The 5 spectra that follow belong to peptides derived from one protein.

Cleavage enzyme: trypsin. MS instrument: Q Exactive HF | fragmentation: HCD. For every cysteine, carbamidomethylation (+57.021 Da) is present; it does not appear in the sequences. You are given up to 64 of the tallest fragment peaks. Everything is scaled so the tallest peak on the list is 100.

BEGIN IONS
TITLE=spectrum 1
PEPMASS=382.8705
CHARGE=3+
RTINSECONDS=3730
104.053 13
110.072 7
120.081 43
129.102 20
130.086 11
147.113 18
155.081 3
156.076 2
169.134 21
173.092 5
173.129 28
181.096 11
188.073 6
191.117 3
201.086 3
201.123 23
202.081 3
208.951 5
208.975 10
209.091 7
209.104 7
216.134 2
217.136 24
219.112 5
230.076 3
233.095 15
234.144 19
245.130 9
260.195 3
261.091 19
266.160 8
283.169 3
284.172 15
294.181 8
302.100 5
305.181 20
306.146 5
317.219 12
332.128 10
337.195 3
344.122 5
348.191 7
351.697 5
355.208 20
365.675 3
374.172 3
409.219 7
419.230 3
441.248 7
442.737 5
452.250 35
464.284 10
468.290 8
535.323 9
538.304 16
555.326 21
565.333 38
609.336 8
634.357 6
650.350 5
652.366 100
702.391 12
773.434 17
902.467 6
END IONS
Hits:
- IMEAFSIAHK (prob. 99%)
Fragment ions: y1 147.113, y2 284.172, y3 355.208, y4 468.290, y5 555.326, y6 702.391, y6++ 351.697, y7 773.434, y8 902.467, b2 245.130, b3 374.172, y1-H2O 129.102, y1-NH3 130.086, y2-H2O 266.160, y3-H2O 337.195, y5-NH3 538.304, y8-H2O++ 442.737, a2 217.136, internal AFS 306.146, internal MEA 332.128, internal FSI 348.191, internal SIAH 409.219, internal AFSI 419.230, imm M 104.053, imm H 110.072, imm F 120.081

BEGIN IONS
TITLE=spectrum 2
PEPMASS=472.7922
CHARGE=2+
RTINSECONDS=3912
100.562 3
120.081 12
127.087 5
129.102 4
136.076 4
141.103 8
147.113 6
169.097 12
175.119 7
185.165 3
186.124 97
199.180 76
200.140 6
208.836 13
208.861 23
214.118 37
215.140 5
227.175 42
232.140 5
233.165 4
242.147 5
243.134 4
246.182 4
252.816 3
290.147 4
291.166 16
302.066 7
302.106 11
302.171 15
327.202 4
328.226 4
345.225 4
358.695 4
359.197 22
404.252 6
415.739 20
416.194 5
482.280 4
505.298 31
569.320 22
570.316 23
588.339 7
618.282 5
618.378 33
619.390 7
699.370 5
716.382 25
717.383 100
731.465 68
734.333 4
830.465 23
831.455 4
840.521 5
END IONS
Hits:
- NVIITLGSK (prob. 99%)
Fragment ions: y1 147.113, y3 291.166, y4 404.252, y5 505.298, y6 618.378, y7 731.465, b2 214.118, b3 327.202, y1-H2O 129.102, a2 186.124

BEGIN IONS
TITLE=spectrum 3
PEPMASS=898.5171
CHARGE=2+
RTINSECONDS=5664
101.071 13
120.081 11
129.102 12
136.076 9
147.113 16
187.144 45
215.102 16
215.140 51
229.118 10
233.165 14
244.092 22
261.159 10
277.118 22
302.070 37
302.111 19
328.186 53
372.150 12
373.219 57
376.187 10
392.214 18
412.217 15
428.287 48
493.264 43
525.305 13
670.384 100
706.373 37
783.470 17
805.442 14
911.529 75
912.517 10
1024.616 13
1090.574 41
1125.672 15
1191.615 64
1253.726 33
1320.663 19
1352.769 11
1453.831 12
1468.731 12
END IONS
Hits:
- ASAITVQTLGAIPSIPTR (prob. 99%)
Fragment ions: y3 373.219, y6 670.384, y7 783.470, y9 911.529, y10 1024.616, y11 1125.672, y12 1253.726, y13 1352.769, y14 1453.831, b6-H2O 525.305, imm Q 101.071
Apparently also in the isolation window: VDIFETGDIVNVTGTSK, 2+, precursor 897.97. Ions: y1 147.113, b2 215.102, b3 328.186, y4 392.214, y5 493.264, y7 706.373, y8 805.442, y11 1090.574, y12 1191.615, y13 1320.663

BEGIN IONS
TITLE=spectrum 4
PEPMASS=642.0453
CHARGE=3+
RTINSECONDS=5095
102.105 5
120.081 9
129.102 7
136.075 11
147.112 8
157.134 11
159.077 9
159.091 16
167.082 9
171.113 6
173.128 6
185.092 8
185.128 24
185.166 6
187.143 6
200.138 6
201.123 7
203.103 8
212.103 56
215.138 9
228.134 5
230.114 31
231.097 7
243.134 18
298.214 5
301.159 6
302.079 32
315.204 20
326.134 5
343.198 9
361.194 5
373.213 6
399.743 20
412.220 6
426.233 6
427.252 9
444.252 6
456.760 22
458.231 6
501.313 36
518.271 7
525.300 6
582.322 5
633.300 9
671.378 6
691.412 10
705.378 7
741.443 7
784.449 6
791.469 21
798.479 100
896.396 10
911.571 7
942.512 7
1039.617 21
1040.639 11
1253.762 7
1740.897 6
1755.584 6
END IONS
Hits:
- ASAITVQTLGAIPSIPTRK (prob. 99%)
Fragment ions: y1 147.112, y4 501.313, y7 798.479, y7++ 399.743, y8 911.571, y10 1039.617, y12 1253.762, y13++ 691.412, y15++ 791.469, b2 159.077, b3 230.114, b4 343.198, b5 444.252, b7 671.378, b10 942.512, y1-H2O 129.102, b3-H2O 212.103, b5-H2O 426.233, b6-H2O 525.300, a4 315.204, internal AI-CO 157.134, internal PS-H2O 167.082, internal LG 171.113, internal TV-CO 173.128, internal PS 185.092, internal AI 185.128, internal IT-CO 187.143, internal VQ-CO 200.138, internal TV 201.123, internal IT 215.138, internal VQ 228.134

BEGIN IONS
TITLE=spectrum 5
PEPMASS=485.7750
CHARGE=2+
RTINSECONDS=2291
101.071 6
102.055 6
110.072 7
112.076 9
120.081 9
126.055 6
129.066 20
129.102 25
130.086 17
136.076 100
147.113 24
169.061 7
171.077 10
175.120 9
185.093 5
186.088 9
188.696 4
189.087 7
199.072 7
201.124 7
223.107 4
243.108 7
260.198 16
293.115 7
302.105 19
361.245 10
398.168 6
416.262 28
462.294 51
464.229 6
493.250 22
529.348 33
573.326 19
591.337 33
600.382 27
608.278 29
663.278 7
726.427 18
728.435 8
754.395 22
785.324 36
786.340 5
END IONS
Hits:
- GANQAIAAVR (prob. 99%)
Fragment ions: y1 175.120, y4 416.262, y5 529.348, y6 600.382, y7 728.435, b2 129.066, b3 243.108, a2 101.071
Apparently also in the isolation window: ESYETTLK, 2+, precursor 485.74. Ions: y1 147.113, y2 260.198, y3 361.245, y4 462.294, y5 591.337, y6 754.395

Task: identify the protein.
Ribokinase (rbsK, A0A3S6QQB2, Liquorilactobacillus hordei).

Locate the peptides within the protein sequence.
GANQAIAAVR (41-50), IMEAFSIAHK (146-155), NVIITLGSK (216-224), ASAITVQTLGAIPSIPTR (279-296), ASAITVQTLGAIPSIPTRK (279-297).

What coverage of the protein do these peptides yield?
Coverage by residue: 48 of 301 (16%).